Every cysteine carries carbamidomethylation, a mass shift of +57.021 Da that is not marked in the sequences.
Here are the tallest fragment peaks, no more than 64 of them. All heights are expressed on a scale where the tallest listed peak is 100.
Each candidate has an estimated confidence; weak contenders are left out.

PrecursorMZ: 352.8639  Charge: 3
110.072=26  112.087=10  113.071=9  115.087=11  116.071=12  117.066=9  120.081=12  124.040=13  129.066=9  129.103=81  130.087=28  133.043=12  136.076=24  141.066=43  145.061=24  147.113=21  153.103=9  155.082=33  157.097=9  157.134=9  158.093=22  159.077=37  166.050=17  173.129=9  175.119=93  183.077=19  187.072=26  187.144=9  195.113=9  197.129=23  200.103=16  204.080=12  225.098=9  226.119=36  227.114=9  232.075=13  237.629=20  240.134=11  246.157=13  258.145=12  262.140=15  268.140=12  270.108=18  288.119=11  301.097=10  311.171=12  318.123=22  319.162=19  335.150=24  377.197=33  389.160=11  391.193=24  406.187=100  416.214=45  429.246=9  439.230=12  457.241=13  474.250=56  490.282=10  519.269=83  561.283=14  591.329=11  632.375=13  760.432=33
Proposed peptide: KAQEIAPGDK, 90%
Modified residues: none
Error: +8.3 ppm
Share of listed intensity explained: 18%
Cleavages seen: 5 of 9
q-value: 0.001
Protein match: Peptidyl-prolyl cis-trans isomerase D (Ppid, Q9CR16)
Taxon: Mus musculus
Stretches of unproven order: K1-E4, I5-A6
Peak assignments: {"147.11": "y1", "262.14": "y2", "319.16": "y3", "416.21": "y4", "457.24": "b4", "129.10": "y1-H2O", "130.09": "y1-NH3", "311.17": "b3-NH3", "439.23": "b4-H2O", "429.25": "a4"}

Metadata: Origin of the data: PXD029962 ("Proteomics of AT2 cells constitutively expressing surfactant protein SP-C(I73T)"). Taxon: Mus musculus. Experimental condition: strain: C57BL/6J; material: isolated lung alveolar type 2 cells; genotype: Sftpc I73T knock-in (I73T/CreERT). Protein cleavage by trypsin. Instrument: Q Exactive HF (fragmentation by HCD).